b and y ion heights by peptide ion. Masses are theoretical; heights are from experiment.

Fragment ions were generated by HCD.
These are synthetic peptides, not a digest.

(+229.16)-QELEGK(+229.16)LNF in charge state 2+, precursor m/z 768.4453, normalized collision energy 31
280.129,"1" y2
358.229,"50" b1
487.271,"63" b2
572.342,"66" b6^2+
600.355,"34" b3
628.884,"66" b7^2+
685.906,"100" b8^2+
729.398,"63" b4
750.471,"10" y4
786.419,"14" b5
807.493,"60" y5
936.535,"28" y6
1049.619,"33" y7
1143.677,"3" b6
1178.662,"34" y8

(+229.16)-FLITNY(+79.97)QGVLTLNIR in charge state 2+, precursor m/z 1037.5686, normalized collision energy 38
175.119,"32" y1
288.203,"12" y2
377.239,"100" b1
402.246,"13" y3
490.323,"100" b2
515.330,"11" y4
603.407,"55" b3
616.378,"16" y5
704.454,"18" b4
729.462,"18" y6
818.497,"16" b5
828.530,"7" y7
885.552,"12" y8
1013.610,"9" y9
1061.527,"7" b6
1189.586,"6" b7
1246.607,"11" b8
1256.640,"5" y10
1345.675,"8" b9
1370.683,"10" y11
1458.760,"3" b10
1471.730,"24" y12
1584.815,"12" y13

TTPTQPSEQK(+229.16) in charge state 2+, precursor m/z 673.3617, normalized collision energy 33
203.103,"3" b2
376.276,"9" y1
409.234,"14" y5^2+
473.264,"3" y6^2+
504.334,"9" y2
572.314,"21" y8^2+
633.377,"5" y3
720.409,"8" y4
817.462,"100" y5
945.520,"4" y6
1046.568,"4" y7
1143.621,"5" y8

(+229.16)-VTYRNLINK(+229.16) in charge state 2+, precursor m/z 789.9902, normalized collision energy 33
329.239,"73" b1
376.276,"100" y1
430.286,"22" b2
488.793,"6" b6^2+
490.319,"65" y2
493.819,"10" y6^2+
545.335,"7" b7^2+
575.351,"16" y7^2+
593.350,"10" b3
602.356,"11" b8^2+
603.403,"28" y3
625.875,"14" y8^2+
716.487,"24" y4
749.451,"32" b4
830.530,"51" y5
863.494,"15" b5
976.578,"10" b6
1089.662,"22" b7
1203.705,"31" b8
1250.742,"25" y8

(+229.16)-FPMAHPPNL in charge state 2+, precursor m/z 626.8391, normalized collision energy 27
343.198,"6" y3
377.239,"9" b1
407.218,"15" b5^2+
440.250,"100" y4
455.744,"5" b6^2+
561.292,"7" b8^2+
577.309,"2" y5
605.332,"1" b3
676.369,"14" b4
813.428,"72" b5
876.440,"4" y8
910.481,"1" b6

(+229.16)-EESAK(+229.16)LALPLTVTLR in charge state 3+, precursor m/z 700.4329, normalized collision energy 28
288.203,"2" y2
359.213,"8" b1
389.251,"2" y3
400.255,"2" y7^2+
488.255,"7" b2
488.319,"2" y4
502.295,"21" b5^2+
558.837,"27" b6^2+
575.287,"3" b3
589.367,"5" y5
594.355,"64" b7^2+
646.325,"4" b4
650.897,"100" b8^2+
702.451,"3" y6
727.487,"6" y11^2+
755.966,"15" b10^2+
763.006,"4" y12^2+
799.504,"56" y7
806.522,"27" y13^2+
856.024,"7" b12^2+
871.043,"12" y14^2+
906.548,"10" b13^2+
912.588,"14" y8
963.090,"8" b14^2+
983.625,"14" y9
1096.709,"8" y10
1187.704,"2" b7
1300.788,"4" b8

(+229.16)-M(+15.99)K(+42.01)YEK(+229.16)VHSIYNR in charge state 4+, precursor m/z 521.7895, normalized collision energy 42
175.119,"40" y1
274.159,"6" b2^2+
289.162,"8" y2
377.206,"3" b1
395.204,"13" y6^2+
452.225,"41" y3
507.283,"4" b8^3+
547.311,"14" b2
565.309,"34" y4
598.841,"18" b5^2+
599.332,"15" b10^3+
623.367,"8" y8^2+
648.375,"13" b6^2+
652.341,"100" y5
687.888,"4" y9^2+
710.374,"5" b3
769.420,"5" y10^2+
789.400,"31" y6
888.469,"6" y7

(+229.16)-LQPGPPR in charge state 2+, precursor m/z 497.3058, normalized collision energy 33
175.119,"37" y1
272.172,"8" y2
343.254,"52" b1
369.224,"12" y3
471.313,"100" b2
523.299,"79" y5
625.387,"89" b4
651.357,"40" y6
722.440,"6" b5